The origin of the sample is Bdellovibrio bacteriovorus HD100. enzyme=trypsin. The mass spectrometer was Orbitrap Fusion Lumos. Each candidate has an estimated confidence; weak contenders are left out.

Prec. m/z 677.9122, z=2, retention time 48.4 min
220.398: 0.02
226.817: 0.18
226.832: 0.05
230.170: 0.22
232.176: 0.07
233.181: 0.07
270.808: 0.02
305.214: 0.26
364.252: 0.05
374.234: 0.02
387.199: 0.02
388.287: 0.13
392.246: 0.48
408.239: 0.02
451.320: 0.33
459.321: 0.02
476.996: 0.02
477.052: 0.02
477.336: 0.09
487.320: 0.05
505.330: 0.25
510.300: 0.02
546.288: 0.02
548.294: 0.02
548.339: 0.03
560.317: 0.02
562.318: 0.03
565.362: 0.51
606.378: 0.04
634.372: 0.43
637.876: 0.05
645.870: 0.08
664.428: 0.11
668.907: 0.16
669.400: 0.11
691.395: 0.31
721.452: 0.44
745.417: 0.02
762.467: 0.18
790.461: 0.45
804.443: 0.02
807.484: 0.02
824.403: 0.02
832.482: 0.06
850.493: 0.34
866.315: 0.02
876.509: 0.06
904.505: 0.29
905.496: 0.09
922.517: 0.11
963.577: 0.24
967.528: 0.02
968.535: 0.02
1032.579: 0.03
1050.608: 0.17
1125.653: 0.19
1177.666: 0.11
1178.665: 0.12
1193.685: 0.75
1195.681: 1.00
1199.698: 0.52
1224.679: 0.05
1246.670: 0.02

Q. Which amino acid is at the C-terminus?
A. Lysine (K).

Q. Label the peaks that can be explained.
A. 451.320 is y1 +K[TMTpro], 565.362 is y2 +N, 664.428 is y3 +V, 721.452 is y4 +G, 850.493 is y5 +E, 963.577 is y6 +I, 392.246 is b1 +[TMTpro]-S, 505.330 is b2 +I, 634.372 is b3 +E, 691.395 is b4 +G, 790.461 is b5 +V, 904.505 is b6 +N, 548.339 is y2-NH3, 832.482 is y5-H2O, 487.320 is b2-H2O, 364.252 is a1, 477.336 is a2, 606.378 is a3, 762.467 is a5, 876.509 is a6, 668.907 is p-H2O^2+, 669.400 is p-NH3^2+, 305.214 is intact tag

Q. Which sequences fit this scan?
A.
- [TMTpro]-SIEGVNK[TMTpro] | very strong

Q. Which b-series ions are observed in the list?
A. b1, b2, b3, b4, b5 and b6.

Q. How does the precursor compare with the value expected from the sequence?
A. Compared with the calculated m/z (677.9129), the error amounts to -1.1 ppm.

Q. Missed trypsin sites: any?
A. Missed sites: 0.

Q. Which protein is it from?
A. Flagellar motor protein MotB (motB, Q6MIX5), residues 140 to 146.